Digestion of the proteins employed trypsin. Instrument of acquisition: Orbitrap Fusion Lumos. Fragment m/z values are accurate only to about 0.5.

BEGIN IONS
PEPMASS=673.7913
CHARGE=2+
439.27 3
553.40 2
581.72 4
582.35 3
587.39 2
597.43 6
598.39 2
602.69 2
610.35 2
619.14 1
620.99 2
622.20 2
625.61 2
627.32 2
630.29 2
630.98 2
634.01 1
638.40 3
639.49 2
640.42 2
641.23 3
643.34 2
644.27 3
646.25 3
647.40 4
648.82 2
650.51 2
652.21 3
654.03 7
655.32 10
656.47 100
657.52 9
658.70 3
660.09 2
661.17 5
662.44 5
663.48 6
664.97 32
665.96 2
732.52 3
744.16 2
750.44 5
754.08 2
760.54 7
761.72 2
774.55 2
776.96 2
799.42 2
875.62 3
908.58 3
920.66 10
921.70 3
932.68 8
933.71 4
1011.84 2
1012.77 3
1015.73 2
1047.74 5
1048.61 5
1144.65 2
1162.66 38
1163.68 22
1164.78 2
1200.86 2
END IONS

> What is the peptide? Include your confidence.
AIDDGDYGTYEK
Posterior probability: 99%

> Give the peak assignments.
1162.66 is y10, 664.97 is precursor-H2O++, 1163.68 is y10 isotope, 932.68 is y8, 760.54 is y6, 597.43 is y5, 1047.74 is y9, 750.44 is b7, 933.71 is y8 isotope, 439.27 is y3, 908.58 is b9, 638.40 is y11++, 875.62 is y7, 732.52 is b7-H2O, 761.72 is y6 isotope, 1144.65 is y10-H2O, 587.39 is b6, 598.39 is y5 isotope

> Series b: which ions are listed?
b6, b7 and b9.

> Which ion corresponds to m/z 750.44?
m/z 750.44 is assigned as b7, that is, the first 7 residues (AIDDGDY), charge 1+.